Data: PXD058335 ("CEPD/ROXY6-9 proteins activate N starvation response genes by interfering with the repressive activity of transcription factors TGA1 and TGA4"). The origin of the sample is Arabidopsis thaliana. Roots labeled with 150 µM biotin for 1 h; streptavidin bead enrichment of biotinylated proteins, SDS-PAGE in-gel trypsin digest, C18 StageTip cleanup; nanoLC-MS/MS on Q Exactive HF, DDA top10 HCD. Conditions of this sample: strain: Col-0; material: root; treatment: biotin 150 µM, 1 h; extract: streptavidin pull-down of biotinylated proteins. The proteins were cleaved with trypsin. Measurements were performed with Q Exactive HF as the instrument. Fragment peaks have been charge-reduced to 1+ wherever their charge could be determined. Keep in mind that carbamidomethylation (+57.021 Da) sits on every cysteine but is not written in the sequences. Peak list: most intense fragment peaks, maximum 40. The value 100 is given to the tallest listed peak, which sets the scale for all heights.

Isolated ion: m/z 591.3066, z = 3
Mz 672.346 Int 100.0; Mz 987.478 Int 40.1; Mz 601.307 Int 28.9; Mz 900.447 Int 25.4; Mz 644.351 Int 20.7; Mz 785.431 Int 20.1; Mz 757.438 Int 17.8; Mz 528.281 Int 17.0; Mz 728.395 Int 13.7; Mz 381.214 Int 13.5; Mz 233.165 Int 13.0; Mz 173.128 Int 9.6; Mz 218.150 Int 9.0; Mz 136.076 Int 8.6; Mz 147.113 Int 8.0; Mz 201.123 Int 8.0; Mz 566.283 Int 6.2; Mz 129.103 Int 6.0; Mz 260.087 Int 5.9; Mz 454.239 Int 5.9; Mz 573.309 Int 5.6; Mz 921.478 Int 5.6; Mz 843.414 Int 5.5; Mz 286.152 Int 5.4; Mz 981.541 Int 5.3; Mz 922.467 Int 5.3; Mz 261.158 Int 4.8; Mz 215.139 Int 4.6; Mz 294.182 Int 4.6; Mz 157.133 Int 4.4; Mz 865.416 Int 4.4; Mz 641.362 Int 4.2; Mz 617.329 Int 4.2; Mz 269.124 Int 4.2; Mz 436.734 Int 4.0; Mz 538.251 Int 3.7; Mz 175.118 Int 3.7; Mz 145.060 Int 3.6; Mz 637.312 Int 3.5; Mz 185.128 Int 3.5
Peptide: ERPAFALSGDSLFYAK
Reliability: very high, 99%
Calculated mass: 1770.8941 Da
Precursor error: +2.2 ppm
Intensity explained: 87%
Observed mass: 1770.898 Da
Residues the ladder does not order: E1-R2, P3-A4
What each peak is: y1-H2O 129.103, imm(Y) 136.076, internal SG 145.060, y1 147.113, internal AL-CO 157.133, internal AL 185.128, y2-NH3 201.123, y2 218.150, internal LF-CO 233.165, internal SGD 260.087, internal LF 261.158, b2-NH3 269.124, b2 286.152, y3 381.214, b8 2+ 436.734, b4 454.239, y4 528.281, b11 2+ 566.283, b5 601.307, y5 641.362, a6 644.351, b6 672.346, y6 728.395, a7 757.438, b7 785.431, y7 843.414, y8 900.447, y9 987.478